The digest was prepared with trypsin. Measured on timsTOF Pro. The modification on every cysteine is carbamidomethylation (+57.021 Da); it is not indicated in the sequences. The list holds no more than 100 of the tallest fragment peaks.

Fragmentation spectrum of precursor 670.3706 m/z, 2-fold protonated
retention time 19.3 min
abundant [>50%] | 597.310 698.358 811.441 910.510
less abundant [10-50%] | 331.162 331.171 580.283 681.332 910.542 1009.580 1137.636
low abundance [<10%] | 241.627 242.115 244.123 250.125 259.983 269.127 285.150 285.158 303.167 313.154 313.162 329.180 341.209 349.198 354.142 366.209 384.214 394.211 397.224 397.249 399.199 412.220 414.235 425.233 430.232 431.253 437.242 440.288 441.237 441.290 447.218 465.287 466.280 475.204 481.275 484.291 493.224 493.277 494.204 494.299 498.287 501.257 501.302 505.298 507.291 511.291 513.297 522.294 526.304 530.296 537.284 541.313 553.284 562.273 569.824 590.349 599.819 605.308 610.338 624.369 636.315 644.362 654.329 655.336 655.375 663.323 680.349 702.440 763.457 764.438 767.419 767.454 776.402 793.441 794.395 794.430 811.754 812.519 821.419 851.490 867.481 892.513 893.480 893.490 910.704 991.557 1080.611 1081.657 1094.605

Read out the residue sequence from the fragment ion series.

The uncharged mass of the precursor at m/z 670.3706 (2+) is 1338.727 Da.

Stepping through the y ions from the C-terminus, beginning from water plus a proton (19.018):
y? 597.310: +578.292 = an unresolved gap
y? 698.358: +101.048 = T
y? 811.441: +113.083 = L/I
y? 910.510: +99.069 = V
y? 1009.580: +99.070 = V
y? 1080.611: +71.031 = A
y? 1137.636: +57.025 = G
Delta (MH+ - last y): 202.10 = maybe T + T

b series, N-terminal end first, starting from the mass of a proton (1.007):
b? 331.162: +330.155 = an unresolved gap
b? 430.232: +99.070 = V

The steps fix {202.10}GAVVLT{578.292}, where a mass stands for residues that they leave open. Read L as L or I.

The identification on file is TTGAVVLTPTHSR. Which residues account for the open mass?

- TT: calculated 202.095, observed 202.10
- PTHSR: calculated 578.292, observed 578.292
Peptide mass: 1338.726 Da (calculated).

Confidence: 99%
What each peak is:
y5	597.31
y6	698.36
y7	811.44
y8	910.51
y9	1009.58
y9 2+	505.30
y10	1080.61
y11	1137.64
b4	331.16
b5	430.23
y5-NH3	580.28
y6-H2O	680.35
y6-NH3	681.33
y8-NH3	893.48
b3-H2O	242.12
b4-H2O	313.15
b5-H2O	412.22
b6-H2O	511.29
b7-H2O	624.37
a4	303.17
internal TGAV	329.18